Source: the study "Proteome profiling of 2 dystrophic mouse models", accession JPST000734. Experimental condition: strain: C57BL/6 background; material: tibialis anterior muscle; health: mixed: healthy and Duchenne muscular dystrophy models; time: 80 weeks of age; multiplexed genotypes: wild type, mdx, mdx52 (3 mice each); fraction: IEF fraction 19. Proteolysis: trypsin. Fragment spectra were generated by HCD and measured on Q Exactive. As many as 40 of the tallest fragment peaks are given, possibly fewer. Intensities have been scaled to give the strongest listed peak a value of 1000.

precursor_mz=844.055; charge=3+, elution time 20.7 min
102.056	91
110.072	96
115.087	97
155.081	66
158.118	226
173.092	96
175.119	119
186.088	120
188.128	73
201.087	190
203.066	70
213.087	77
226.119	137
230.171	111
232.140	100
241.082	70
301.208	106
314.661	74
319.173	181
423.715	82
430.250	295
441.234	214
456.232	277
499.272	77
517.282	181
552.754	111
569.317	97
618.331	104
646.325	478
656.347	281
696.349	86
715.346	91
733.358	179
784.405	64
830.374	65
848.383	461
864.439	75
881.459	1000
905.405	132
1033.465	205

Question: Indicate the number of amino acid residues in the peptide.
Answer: Residue count: 22.

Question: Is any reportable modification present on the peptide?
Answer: Yes, this peptide has a TMT 6/10/11-plex tag on the N-terminus.

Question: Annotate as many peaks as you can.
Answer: 175.119 [y1+ +R]; 232.140 [y2+ +G]; 319.173 [y3+ +S]; 456.232 [y4+ +H]; 569.317 [y5+ +L]; 656.347 [y6+ +S]; 784.405 [y7+ +Q]; 881.459 [y8+ +P]; 441.234 [y8++]; 301.208 [b1+ +(tmt)-A]; 430.250 [b2+ +E]; 517.282 [b3+ +S]; 646.325 [b4+ +E]; 733.358 [b5+ +S]; 848.383 [b6+ +D]; 905.405 [b7+ +G]; 1033.465 [b8+ +Q]; 864.439 [y8-NH3+]; 499.272 [b3-H2O+]; 715.346 [b5-H2O+]; 830.374 [b6-H2O+]; 618.331 [a4+]; 155.081 [int. TA-H2O]; 173.092 [int. TA]; 186.088 [int. GQ]; 201.087 [int. AE]; 203.066 [int. SD]; 213.087 [int. DP]; 226.119 [int. PQ]; 102.056 [immonium E]; 110.072 [immonium H]; 230.171 [whole tag]

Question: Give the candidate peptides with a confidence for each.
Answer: (tmt)-AESESDGQAEETADPQSLHSGR [0.99]